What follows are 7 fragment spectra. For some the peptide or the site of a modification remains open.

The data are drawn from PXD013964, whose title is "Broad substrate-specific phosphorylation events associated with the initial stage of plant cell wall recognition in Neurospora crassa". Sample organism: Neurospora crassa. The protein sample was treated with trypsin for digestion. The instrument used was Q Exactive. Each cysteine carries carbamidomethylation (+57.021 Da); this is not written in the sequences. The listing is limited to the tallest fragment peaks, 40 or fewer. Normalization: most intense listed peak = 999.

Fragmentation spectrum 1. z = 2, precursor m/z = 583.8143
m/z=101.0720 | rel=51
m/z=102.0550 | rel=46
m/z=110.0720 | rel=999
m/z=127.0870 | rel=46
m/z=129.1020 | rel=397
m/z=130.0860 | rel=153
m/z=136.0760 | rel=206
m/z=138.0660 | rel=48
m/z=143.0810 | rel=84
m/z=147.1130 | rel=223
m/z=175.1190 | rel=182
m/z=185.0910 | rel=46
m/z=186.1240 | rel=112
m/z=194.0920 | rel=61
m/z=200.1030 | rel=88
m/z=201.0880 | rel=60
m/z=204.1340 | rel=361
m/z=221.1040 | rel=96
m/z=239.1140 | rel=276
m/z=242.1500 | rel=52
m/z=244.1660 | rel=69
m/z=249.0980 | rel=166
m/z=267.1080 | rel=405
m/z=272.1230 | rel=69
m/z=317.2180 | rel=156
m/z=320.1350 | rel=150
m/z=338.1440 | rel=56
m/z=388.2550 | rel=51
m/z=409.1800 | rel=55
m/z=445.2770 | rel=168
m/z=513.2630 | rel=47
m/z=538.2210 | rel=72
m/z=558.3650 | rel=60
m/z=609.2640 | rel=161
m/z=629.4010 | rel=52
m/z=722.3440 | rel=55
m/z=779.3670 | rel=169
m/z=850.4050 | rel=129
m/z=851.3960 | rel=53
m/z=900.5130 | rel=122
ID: HEAAEALGALGK
Confidence: 99%
Lower-ranked matches: none found
Precursor error: +4.2 ppm
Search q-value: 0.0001
Fragment annotation: [(102.06, "immonium E"), (110.07, "immonium H"), (129.10, "y1-H2O"), (130.09, "y1-NH3"), (143.08, "internal AA"), (147.11, "y1"), (186.12, "y2-H2O"), (201.09, "internal EA"), (204.13, "y2"), (239.11, "a2"), (242.15, "internal ALG"), (249.10, "b2-H2O"), (267.11, "b2"), (272.12, "internal EAA"), (317.22, "y3"), (320.14, "b3-H2O"), (338.14, "b3"), (388.26, "y4"), (409.18, "b4"), (445.28, "y5"), (538.22, "b5"), (558.37, "y6"), (609.26, "b6"), (629.40, "y7"), (722.34, "b7"), (779.37, "b8"), (850.41, "b9"), (900.51, "y10")]

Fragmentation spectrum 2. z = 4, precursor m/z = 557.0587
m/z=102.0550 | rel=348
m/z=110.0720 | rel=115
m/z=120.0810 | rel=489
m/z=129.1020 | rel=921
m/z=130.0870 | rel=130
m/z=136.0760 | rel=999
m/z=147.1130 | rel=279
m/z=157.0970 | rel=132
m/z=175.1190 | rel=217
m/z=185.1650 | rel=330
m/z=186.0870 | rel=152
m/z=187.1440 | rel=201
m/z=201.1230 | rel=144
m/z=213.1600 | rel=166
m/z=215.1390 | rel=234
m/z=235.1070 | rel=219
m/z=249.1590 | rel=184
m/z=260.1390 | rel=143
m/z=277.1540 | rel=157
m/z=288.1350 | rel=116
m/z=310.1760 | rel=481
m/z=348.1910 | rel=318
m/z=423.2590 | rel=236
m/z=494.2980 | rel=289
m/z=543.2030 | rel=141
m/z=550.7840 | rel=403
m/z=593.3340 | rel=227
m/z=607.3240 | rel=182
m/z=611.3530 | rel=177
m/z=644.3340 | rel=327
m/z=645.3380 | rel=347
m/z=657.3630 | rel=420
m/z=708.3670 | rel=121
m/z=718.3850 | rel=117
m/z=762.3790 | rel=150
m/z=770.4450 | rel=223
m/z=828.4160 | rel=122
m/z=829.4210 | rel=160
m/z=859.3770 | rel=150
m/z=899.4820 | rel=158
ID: KLTSKPSNEDLLEIYALYK
Confidence: 99%
Lower-ranked matches: none found
Precursor error: +3.0 ppm
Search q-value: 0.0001
Fragment annotation: [(102.06, "immonium E"), (129.10, "y1-H2O"), (130.09, "y1-NH3"), (136.08, "immonium Y"), (147.11, "y1"), (310.18, "y2"), (348.19, "internal IYA"), (423.26, "y3"), (494.30, "y4"), (543.20, "internal PSNED"), (550.78, "b10 2+"), (607.32, "b11 2+"), (657.36, "y5"), (770.45, "y6"), (899.48, "y7")]

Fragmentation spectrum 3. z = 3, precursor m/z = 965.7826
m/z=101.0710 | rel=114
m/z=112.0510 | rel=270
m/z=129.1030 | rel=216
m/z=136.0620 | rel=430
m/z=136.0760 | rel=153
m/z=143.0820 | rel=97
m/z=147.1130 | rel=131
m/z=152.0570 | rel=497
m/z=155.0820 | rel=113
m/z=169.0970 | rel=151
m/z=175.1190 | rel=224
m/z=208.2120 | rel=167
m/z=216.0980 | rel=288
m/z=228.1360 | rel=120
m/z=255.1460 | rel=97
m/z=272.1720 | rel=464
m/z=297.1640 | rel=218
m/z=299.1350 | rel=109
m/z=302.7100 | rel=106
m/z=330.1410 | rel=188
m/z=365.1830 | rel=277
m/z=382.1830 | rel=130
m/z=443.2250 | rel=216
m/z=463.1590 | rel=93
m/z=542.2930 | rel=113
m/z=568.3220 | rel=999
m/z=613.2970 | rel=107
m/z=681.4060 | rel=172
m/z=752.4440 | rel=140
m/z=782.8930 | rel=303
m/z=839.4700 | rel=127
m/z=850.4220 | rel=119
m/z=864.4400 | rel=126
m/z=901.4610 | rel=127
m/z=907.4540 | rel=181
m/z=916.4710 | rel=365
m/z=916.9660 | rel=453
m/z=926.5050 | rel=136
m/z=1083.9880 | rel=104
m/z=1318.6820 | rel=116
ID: SQNLVSTPPSTPSGTSSSSS[Phospho]SSALPAQPR
Confidence: 15%
Lower-ranked matches: SQNLVSTPPSTPSGTSSSS[Phospho]SSSALPAQPR (15%); SQNLVSTPPSTPSGTSSS[Phospho]SSSSALPAQPR (15%); SQNLVST[Phospho]PPSTPSGTSSSSSSSALPAQPR (10%)
The fragments leave the site open.
Fragment annotation under the best match: [(101.07, "immonium Q"), (175.12, "y1"), (216.10, "b2"), (255.15, "y2-NH3"), (272.17, "y2"), (330.14, "b3"), (443.23, "b4"), (542.29, "b5"), (568.32, "y5"), (681.41, "y6"), (752.44, "y7"), (839.47, "y8"), (907.45, "b9-NH3"), (926.51, "y9")]

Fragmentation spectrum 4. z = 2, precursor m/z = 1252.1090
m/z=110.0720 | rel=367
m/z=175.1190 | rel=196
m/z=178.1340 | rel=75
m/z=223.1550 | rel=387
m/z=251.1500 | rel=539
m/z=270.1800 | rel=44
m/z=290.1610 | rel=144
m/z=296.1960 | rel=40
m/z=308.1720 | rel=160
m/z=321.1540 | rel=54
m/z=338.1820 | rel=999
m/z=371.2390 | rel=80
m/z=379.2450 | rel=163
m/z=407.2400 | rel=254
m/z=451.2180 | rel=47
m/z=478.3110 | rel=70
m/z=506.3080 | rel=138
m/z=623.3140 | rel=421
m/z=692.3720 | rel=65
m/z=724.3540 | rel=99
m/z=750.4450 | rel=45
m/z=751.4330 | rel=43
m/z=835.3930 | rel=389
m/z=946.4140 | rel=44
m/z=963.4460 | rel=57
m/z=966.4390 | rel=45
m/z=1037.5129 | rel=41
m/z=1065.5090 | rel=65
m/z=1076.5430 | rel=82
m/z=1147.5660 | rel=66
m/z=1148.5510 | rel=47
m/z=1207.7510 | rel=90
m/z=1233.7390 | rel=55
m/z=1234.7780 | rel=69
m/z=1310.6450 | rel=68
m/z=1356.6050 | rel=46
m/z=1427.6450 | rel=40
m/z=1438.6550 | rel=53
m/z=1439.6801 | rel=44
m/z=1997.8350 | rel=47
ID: HLGVVGECNVQYALQPDGLDYR
Confidence: 99%
Lower-ranked matches: none found
Precursor error: +2.9 ppm
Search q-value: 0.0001
Fragment annotation: [(110.07, "immonium H"), (175.12, "y1"), (223.16, "a2"), (251.15, "b2"), (270.18, "internal LGV"), (290.16, "b3-H2O"), (308.17, "b3"), (321.15, "y2-NH3"), (338.18, "y2"), (379.25, "a4"), (407.24, "b4"), (478.31, "a5"), (506.31, "b5"), (623.31, "y5"), (692.37, "b7"), (835.39, "y7"), (963.45, "y8"), (966.44, "b9"), (1037.51, "a10"), (1065.51, "b10"), (1076.54, "y9"), (1147.57, "y10"), (1310.65, "y11")]

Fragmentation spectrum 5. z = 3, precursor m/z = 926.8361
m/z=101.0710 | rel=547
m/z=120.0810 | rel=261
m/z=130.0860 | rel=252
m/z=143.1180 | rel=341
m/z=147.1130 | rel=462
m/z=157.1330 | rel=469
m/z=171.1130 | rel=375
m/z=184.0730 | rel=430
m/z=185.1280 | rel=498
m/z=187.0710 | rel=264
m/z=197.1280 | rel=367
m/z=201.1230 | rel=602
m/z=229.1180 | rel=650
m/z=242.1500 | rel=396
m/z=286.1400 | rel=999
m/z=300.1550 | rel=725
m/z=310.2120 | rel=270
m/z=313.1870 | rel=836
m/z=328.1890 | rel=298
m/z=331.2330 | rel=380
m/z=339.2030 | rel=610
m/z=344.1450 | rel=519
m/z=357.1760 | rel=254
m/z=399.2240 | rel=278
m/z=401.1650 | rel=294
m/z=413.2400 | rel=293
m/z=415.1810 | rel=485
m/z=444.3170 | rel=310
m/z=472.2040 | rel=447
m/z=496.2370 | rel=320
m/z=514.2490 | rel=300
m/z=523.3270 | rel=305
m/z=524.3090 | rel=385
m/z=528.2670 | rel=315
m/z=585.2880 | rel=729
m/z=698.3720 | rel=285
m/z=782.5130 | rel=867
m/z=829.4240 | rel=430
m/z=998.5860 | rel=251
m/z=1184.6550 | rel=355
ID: ALQISMNAPVLVDLEGETDPLQIAIK
Confidence: 90%
Lower-ranked matches: none found
Precursor error: -0.7 ppm
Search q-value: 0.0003
Fragment annotation: [(101.07, "immonium Q"), (130.09, "y1-NH3"), (147.11, "y1"), (157.13, "a2"), (185.13, "b2"), (300.16, "internal LEG"), (310.21, "internal PVL"), (313.19, "b3"), (328.19, "internal LVD"), (331.23, "y3"), (339.20, "internal PLQ"), (415.18, "internal DLEG"), (444.32, "y4"), (523.33, "internal PLQIA"), (524.31, "internal PVLVD"), (782.51, "y7"), (829.42, "b8"), (998.59, "y9"), (1184.66, "y11")]

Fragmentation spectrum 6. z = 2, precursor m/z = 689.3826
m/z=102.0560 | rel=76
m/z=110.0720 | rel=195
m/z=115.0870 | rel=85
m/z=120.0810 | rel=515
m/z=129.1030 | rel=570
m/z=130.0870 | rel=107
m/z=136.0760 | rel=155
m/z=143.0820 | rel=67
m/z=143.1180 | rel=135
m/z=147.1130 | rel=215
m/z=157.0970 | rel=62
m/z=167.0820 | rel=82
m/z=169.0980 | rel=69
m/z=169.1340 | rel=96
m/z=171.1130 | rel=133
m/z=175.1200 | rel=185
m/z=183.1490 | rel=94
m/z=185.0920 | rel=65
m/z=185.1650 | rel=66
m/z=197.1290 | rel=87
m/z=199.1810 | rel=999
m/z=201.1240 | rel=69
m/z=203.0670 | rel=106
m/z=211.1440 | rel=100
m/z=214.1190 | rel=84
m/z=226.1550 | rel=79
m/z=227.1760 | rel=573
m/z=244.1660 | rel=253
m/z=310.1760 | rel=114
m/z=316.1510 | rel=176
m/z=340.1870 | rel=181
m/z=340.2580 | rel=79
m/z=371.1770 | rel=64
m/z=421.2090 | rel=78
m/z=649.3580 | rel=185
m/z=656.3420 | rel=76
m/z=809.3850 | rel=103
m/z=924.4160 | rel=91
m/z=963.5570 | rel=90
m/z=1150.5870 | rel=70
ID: IILLDCPLEYK isolated at M+1
Confidence: 90%
Lower-ranked matches: none found
Fragment annotation: [(102.06, "immonium E"), (129.10, "y1-H2O"), (130.09, "y1-NH3"), (136.08, "immonium Y"), (147.11, "y1"), (183.15, "internal PL-CO"), (199.18, "a2"), (211.14, "internal PL"), (227.18, "b2"), (310.18, "y2"), (340.19, "internal PLE"), (340.26, "b3"), (371.18, "internal CPL"), (421.21, "y3-H2O"), (649.36, "y5"), (809.39, "y6"), (924.42, "y7"), (1150.59, "y9")]

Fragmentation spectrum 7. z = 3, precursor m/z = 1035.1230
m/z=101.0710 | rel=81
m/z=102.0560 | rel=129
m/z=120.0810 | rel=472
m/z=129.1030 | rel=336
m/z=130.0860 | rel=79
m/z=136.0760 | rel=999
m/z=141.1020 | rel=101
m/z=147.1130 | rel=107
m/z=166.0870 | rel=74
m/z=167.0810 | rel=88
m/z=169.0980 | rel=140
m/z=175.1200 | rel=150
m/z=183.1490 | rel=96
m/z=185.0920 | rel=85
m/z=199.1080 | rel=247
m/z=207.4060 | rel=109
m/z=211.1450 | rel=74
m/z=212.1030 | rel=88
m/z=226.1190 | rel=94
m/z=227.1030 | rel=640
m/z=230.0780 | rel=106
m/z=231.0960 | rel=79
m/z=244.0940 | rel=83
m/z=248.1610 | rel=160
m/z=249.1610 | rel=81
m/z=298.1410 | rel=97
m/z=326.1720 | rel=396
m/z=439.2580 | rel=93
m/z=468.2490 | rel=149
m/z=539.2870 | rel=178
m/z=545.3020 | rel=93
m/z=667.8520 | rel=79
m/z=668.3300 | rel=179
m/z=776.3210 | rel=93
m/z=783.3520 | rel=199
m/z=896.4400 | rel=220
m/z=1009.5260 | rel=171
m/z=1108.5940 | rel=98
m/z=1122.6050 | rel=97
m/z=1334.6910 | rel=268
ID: NDT[Phospho]TNTFCGTTEYLAPEVLLDEAGYTK
Confidence: 20%
Lower-ranked matches: NDTT[Phospho]NTFCGTTEYLAPEVLLDEAGYTK (20%); NDTTNT[Phospho]FCGTTEYLAPEVLLDEAGYTK (20%); NDTTNTFCGTTEY[Phospho]LAPEVLLDEAGYTK (15%)
The fragments leave the site open.
Fragment annotation under the best match: [(102.06, "immonium E"), (120.08, "immonium F"), (129.10, "y1-H2O"), (130.09, "y1-NH3"), (136.08, "immonium Y"), (141.10, "internal AP-CO"), (147.11, "y1"), (169.10, "internal AP"), (199.11, "internal PE-CO"), (227.10, "internal PE"), (230.08, "b2"), (248.16, "y2"), (298.14, "internal APE"), (326.17, "internal PEV"), (439.26, "internal PEVL"), (468.25, "y4"), (539.29, "y5"), (667.85, "y12 2+"), (668.33, "y6"), (776.32, "b7-H3PO4"), (783.35, "y7"), (896.44, "y8"), (1009.53, "y9"), (1108.59, "y10"), (1334.69, "y12")]